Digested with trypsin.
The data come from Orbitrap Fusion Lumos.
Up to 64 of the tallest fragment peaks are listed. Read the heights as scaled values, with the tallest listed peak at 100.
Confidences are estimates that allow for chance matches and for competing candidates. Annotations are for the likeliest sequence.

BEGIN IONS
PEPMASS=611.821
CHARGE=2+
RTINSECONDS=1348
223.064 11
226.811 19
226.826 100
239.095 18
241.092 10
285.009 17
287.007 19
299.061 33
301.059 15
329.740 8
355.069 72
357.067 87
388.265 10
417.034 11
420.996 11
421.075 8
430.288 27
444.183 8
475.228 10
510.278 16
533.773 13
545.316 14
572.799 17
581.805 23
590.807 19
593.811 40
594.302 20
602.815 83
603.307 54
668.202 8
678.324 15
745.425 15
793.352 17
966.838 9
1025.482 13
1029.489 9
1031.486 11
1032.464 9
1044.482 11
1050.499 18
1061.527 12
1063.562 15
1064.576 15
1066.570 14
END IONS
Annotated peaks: 430.288 y(3) +RVR, 545.316 y(4) +D, 678.324 b(3) +(+304.21)-EED, 793.352 b(4) +D, 475.228 b(5)^2 +R, 1031.486 b(6)-NH3, 602.815 precursor-H2O^2, 603.307 precursor-NH3^2
Candidates:
- (+304.21)-EEDDRVR [75%]
Precursor neutral mass: 1221.627 Da